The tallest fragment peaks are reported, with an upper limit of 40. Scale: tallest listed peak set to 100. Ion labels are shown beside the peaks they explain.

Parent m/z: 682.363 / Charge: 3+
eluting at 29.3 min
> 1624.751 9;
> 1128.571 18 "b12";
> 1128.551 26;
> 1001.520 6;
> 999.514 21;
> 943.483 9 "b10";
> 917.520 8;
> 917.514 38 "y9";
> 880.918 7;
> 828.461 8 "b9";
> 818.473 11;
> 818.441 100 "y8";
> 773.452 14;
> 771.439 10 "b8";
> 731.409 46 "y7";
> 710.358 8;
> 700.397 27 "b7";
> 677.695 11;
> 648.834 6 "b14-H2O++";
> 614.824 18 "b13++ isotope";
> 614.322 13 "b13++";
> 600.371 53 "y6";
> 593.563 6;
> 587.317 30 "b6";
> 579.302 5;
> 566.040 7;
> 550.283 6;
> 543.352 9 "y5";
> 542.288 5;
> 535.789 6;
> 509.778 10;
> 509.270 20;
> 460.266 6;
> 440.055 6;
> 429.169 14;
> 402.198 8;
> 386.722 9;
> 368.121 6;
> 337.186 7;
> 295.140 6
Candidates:
1. KNGSTVIAGDGQVSMGPTVVK	99%
Modifications: none
Theoretical neutral mass: 2044.0623 Da
Bonds covered: 10 of 20
Protein match: ATP-dependent protease subunit HslV (hslV, Q9A239)
Protein's organism: Caulobacter vibrioides
Observed mass: 2044.067 Da

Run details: The sample derives from Caulobacter vibrioides NA1000. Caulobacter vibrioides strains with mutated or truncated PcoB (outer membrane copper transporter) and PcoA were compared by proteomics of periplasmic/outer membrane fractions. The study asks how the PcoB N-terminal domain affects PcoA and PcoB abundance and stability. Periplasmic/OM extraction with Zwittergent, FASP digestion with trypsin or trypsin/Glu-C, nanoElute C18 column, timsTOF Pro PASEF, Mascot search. Sample conditions: strain: NA1000; medium: PYE. Digestion of the proteins employed trypsin. MS instrument: timsTOF Pro.